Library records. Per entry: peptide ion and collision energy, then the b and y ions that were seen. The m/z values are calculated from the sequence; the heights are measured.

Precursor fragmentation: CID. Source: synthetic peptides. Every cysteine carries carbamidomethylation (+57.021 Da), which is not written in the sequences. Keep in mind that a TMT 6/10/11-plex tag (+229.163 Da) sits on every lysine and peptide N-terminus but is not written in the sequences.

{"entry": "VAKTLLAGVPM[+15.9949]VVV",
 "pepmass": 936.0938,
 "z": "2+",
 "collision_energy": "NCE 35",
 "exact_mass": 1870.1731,
 "m_z": [1311.876,877.554,656.442,828.020,560.311,778.486,1155.786,606.908,1084.749,1212.808,578.397,971.665,757.534,316.223,704.968,787.438,858.581],
 "ab": [100.0,59.0,52.0,47.0,27.0,19.0,16.0,15.0,11.0,9.0,5.0,3.0,2.0,1.0,1.0,1.0,1.0],
 "ion": ["b9","b13^2","b9^2","b12^2","y5","b11^2","b7","b8^2","b6","b8","b7^2","b5","b3","y3","b10^2","y8","b4"]}

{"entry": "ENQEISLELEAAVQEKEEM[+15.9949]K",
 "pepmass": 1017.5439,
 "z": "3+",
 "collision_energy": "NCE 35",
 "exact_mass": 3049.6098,
 "m_z": [1264.660,1414.726,843.441,730.357,1172.600,747.916,1135.618,930.473,1104.595,1346.709,1200.139,1161.137,1338.178,1043.557,376.276,601.314,652.354,940.016,1285.684,1485.763,818.953,1556.801,569.831,781.396,1225.659,1395.755,359.213,1289.688,1655.869,473.256,783.434,1138.654,1267.697,523.311,634.352,883.474,1061.079,1912.970,698.381,1494.824,1004.537,1565.861,1783.927,1879.025,1636.898],
 "ab": [100.0,100.0,86.6,83.6,65.7,49.2,46.3,41.8,35.8,35.8,34.3,32.8,32.8,29.9,26.9,26.9,23.9,22.4,22.4,22.4,20.9,20.9,17.9,17.9,17.9,16.4,14.9,14.9,14.9,13.4,13.4,13.4,13.4,11.9,10.4,10.4,10.4,9.0,7.5,7.5,6.0,6.0,6.0,6.0,4.5],
 "ion": ["b18^2","b10","b5","b4","b8","y8^2","b16^2","b6","y15^2","y19^2","b17^2","y16^2","b19^2","b7","y1","b3","y3","y12^2","b9","b11","y10^2","b12","y5^2","y4","y17^2","y7","b1","y18^2","b13","b2","y9^2","y5","y6","y2","y6^2","y11^2","y14^2","b15","y7^2","y8","y13^2","y9","b14","y12","y10"]}

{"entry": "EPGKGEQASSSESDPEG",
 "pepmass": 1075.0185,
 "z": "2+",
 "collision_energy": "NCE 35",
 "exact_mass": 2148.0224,
 "m_z": [924.455,823.425,1037.502,866.941,359.213,895.916,1790.824,758.904,1056.609,1255.705],
 "ab": [100.0,6.0,6.0,3.0,2.0,2.0,2.0,1.0,1.0,1.0],
 "ion": ["b14^2","b12^2","b16^2","b13^2","b1","y16^2","y16","b11^2","b6","b8"]}